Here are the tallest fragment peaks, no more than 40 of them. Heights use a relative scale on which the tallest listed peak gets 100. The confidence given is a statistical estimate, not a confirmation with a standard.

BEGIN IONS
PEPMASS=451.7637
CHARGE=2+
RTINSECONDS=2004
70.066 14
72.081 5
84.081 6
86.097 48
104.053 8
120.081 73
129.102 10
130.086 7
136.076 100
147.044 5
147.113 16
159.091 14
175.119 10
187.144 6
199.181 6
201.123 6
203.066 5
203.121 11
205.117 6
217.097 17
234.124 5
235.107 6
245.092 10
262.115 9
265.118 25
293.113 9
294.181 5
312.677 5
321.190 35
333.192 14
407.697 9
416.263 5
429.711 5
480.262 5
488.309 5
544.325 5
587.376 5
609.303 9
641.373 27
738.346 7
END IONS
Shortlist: {"SDIVILDK": "99%"}
Modifications: none
Formula: C40H71N9O14
Matched intensity: 18%
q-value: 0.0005
Source protein: KASH domain-containing protein (PSYICH_LOCUS12718, A0A9P0D983)
Location: 770-777
Labelled peaks:
* 72.081 = immonium V
* 84.081 = immonium K-NH3
* 86.097 = immonium L/I
* 129.102 = y1-H2O
* 130.086 = y1-NH3
* 147.113 = y1
* 203.066 = b2
* 488.309 = y4
* 587.376 = y5

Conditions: Sample organism: Psylliodes chrysocephalus. Sample details: material: whole body, adult females (pool of 4). The proteins were cleaved with trypsin. Precursors were fragmented using HCD; instrument: Q Exactive.